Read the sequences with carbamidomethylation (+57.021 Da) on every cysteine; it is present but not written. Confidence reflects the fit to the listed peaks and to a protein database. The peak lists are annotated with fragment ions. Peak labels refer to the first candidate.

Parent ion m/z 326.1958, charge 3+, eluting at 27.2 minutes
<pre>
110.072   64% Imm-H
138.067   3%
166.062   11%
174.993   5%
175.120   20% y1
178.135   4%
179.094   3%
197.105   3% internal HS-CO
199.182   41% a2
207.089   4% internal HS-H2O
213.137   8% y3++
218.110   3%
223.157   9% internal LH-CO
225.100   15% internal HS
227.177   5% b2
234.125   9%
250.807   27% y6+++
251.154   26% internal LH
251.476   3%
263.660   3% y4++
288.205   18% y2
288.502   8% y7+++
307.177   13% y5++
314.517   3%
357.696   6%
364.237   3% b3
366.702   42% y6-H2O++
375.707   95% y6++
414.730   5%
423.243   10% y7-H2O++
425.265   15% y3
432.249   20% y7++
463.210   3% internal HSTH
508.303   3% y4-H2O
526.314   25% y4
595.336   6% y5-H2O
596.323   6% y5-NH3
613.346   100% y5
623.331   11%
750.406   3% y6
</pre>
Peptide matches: {"LLHSTHIR": "confident, 99%"}
Modifications: none; Formula: C43H73N15O11; Precursor error: +4.3 ppm; Intensity explained: 90%; Cleavages seen: 7 of 7; From protein: Transmembrane protein 62 (TMEM62, Q0P6H9); Location: 334-341; Organism: Homo sapiens; Precursor neutral mass: 975.566 Da; Order taken from the database: none

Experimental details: Species: Homo sapiens. Peptides were produced with trypsin as the protease. Fragmentation type: HCD.